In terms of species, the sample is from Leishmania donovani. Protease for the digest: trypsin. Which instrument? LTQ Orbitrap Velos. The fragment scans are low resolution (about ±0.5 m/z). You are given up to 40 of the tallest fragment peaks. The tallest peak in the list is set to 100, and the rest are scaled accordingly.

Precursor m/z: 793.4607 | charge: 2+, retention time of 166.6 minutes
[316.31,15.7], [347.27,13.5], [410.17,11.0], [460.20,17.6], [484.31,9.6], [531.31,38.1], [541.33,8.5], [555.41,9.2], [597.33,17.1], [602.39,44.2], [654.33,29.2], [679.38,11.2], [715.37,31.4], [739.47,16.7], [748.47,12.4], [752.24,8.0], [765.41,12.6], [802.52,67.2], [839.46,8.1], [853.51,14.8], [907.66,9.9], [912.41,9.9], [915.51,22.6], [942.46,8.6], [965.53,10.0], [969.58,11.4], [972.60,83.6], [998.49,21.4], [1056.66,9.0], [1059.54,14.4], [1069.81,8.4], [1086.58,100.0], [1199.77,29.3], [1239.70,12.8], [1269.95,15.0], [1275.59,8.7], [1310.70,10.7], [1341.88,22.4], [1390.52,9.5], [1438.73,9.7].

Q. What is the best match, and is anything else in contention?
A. MLAALNGISLAALAEK
How sure: 99%

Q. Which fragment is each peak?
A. 316.31 b3+ | 347.27 y3+ | 460.20 y4+ | 531.31 y5+ | 597.33 b6-NH3+ | 602.39 y6+ | 654.33 b7-NH3+ | 715.37 y7+ | 802.52 y8+ | 853.51 b9-H2O+ | 915.51 y9+ | 972.60 y10+ | 1086.58 y11+ | 1199.77 y12+ | 1239.70 b13+ | 1310.70 b14+ | 1341.88 y14+

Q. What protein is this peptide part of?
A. Uncharacterized protein (CGC21_3585, A0A3Q8IDU4), residues 125 to 140 (other genes whose proteins hold it: 1).